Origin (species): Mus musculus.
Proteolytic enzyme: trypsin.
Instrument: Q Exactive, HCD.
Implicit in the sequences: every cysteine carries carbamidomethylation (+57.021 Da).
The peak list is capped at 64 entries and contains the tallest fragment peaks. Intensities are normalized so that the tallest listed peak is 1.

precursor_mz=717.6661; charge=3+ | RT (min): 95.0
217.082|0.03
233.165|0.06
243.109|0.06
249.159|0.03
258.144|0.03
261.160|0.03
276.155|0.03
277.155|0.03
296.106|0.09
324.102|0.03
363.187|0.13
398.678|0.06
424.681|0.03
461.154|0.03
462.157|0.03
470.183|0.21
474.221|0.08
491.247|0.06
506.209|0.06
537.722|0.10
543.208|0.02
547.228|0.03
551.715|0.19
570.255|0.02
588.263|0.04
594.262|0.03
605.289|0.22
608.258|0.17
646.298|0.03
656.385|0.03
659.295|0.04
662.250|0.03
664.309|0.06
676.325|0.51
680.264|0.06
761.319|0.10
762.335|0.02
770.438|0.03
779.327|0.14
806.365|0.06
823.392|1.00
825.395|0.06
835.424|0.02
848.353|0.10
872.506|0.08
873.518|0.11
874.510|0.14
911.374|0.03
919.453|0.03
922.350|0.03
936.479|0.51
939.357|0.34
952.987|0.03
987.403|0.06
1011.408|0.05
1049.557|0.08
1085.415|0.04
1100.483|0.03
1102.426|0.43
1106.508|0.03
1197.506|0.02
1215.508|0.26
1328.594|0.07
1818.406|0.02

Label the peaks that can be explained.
{"internal SE": 217.082, "internal LF-CO": 233.165, "internal NQ": 243.109, "internal YL-CO": 249.159, "y2-H2O": 258.144, "internal LF": 261.160, "y2": 276.155, "internal YL": 277.155, "internal CY-CO": 296.106, "internal CY": 324.102, "y3": 363.187, "b8 2+": 470.183, "y4-NH3": 474.221, "y4": 491.247, "b9-NH3 2+": 543.208, "b9 2+": 551.715, "y5-NH3": 588.263, "y5": 605.289, "b10 2+": 608.258, "y6-NH3": 659.295, "b6-H2O": 662.250, "y6": 676.325, "b6": 680.264, "b7-H2O": 761.319, "b7": 779.327, "y7-NH3": 806.365, "y7": 823.392, "y8-NH3": 919.453, "y8": 936.479, "b8": 939.357, "y9": 1049.557, "b9": 1102.426, "b10-H2O": 1197.506, "b10": 1215.508, "b11": 1328.594}

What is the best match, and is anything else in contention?
DPNDHTVCYLLFANQSEK [high]

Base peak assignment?
You are looking at y7 at m/z 823.392, which corresponds to the last 7 residues (FANQSEK), charge 1+.

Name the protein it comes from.
NADH-cytochrome b5 reductase 3 (Cyb5r3, Q9DCN2), residues 197 to 214.

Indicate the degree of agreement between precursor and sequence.
By calculation the m/z is 717.6652, which means an error of +1.2 ppm.